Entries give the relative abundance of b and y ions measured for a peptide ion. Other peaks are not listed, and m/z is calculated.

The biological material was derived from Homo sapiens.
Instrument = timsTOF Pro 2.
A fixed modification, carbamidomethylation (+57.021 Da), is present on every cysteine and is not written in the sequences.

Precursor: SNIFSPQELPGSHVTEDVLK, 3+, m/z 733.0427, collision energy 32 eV
315.166	81	b(3)+
359.265	60	y(3)+
704.383	100	y(6)+
824.931	91	y(15)++
868.447	36	y(16)++
941.981	44	y(17)++
998.523	70	y(18)++
1294.700	85	y(12)+

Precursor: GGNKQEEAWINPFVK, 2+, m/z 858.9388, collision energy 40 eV
485.247	72	b(5)+
490.302	100	y(4)+
604.345	82	y(5)+
614.289	44	b(6)+
743.332	95	b(7)+
814.369	31	b(8)+
1103.588	100	y(9)+
1227.575	70	b(11)+
1232.631	98	y(10)+

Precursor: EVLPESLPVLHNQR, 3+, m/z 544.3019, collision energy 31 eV
229.118	51	b(2)+
277.643	61	y(4)++
342.202	51	b(3)+
383.720	41	y(6)++
417.220	38	y(3)+
432.246	57	y(7)++
488.788	60	y(8)++
532.304	61	y(9)++
554.279	46	y(4)+
568.298	34	b(5)+
596.825	87	y(10)++
645.352	100	y(11)++
655.330	31	b(6)+
667.363	32	y(5)+
701.894	51	y(12)++
766.432	19	y(6)+
768.414	50	b(7)+
863.485	67	y(7)+
976.569	50	y(8)+
1063.601	27	y(9)+

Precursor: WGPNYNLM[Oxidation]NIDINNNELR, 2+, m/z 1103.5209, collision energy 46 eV
618.267	53	b(5)+
732.310	85	b(6)+
759.374	100	y(6)+
845.394	8	b(7)+
987.485	85	y(8)+

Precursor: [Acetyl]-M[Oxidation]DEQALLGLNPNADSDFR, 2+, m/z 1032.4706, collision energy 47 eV
434.123	100	b(3)+
562.181	62	b(4)+
633.218	66	b(5)+
639.273	17	y(5)+
710.310	90	y(6)+
746.303	100	b(6)+
859.387	68	b(7)+
916.408	83	b(8)+
921.406	88	y(8)+
1029.492	32	b(9)+
1035.449	80	y(9)+
1143.535	36	b(10)+
1205.555	58	y(11)+

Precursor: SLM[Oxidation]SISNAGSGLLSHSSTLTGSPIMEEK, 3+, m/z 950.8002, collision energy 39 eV
435.191	56	b(4)+
548.275	30	b(5)+
635.307	47	b(6)+
890.429	33	y(8)+
991.477	66	y(9)+
1053.013	100	b(22)++
1152.063	92	y(23)++
1252.121	61	y(25)++

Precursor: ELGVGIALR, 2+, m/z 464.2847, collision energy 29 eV
300.155	26	b(3)+
359.240	16	y(3)+
399.224	21	b(4)+
472.324	16	y(4)+
529.346	89	y(5)+
628.414	26	y(6)+
640.366	14	b(7)+
685.436	100	y(7)+
753.451	13	b(8)+
798.520	17	y(8)+

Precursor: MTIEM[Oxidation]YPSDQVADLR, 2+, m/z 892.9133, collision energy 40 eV
403.230	68	y(3)+
474.267	100	y(4)+
785.321	40	b(6)+
816.421	35	y(7)+
903.453	23	y(8)+
1000.506	50	y(9)+
1163.569	63	y(10)+
1310.604	42	y(11)+
1311.560	26	b(11)+
1439.647	5	y(12)+

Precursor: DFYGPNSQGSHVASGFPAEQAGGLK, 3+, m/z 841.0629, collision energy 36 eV
263.103	64	b(2)+
426.166	51	b(3)+
435.738	69	y(9)++
483.187	81	b(4)+
581.299	69	y(12)++
752.826	51	b(15)++
773.415	53	y(8)+
781.315	39	b(7)+
806.908	48	y(17)++
826.360	54	b(16)++
870.468	50	y(9)+
870.937	52	y(18)++
874.887	41	b(17)++
909.374	20	b(8)+
910.405	45	b(18)++
914.453	58	y(19)++
971.474	18	y(20)++
1017.536	23	y(10)+
1020.001	28	y(21)++
1048.511	100	y(22)++
1130.043	47	y(23)++
1161.590	6	y(12)+
1232.627	33	y(13)+
1360.592	20	b(13)+

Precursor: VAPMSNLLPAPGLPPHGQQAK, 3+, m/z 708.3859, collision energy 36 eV
431.730	100	y(8)++
531.289	33	y(5)+
600.828	31	y(12)++
649.354	65	y(13)++
668.347	36	y(6)+
705.896	76	y(14)++
713.365	35	b(7)+
765.400	37	y(7)+
826.449	24	b(8)+
862.453	33	y(8)+
889.475	26	b(18)++
1032.558	42	y(10)+
1129.611	37	y(11)+

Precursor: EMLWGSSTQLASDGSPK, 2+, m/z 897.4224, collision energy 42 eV
244.166	77	y(2)+
331.198	75	y(3)+
374.174	100	b(3)+
503.246	95	y(5)+
560.254	74	b(4)+
617.275	87	b(5)+
661.315	76	y(7)+
902.458	65	y(9)+
1177.570	63	y(12)+
1234.591	86	y(13)+

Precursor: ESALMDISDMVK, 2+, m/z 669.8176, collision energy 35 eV
288.119	100	b(3)+
401.203	63	b(4)+
492.249	77	y(4)+
579.281	91	y(5)+
692.365	90	y(6)+
807.392	99	y(7)+
938.432	53	y(8)+
962.414	88	b(9)+
1122.553	97	y(10)+

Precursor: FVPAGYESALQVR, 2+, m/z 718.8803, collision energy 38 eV
515.330	54	y(4)+
586.367	64	y(5)+
673.399	90	y(6)+
802.442	100	y(7)+
1022.527	70	y(9)+
1093.564	46	y(10)+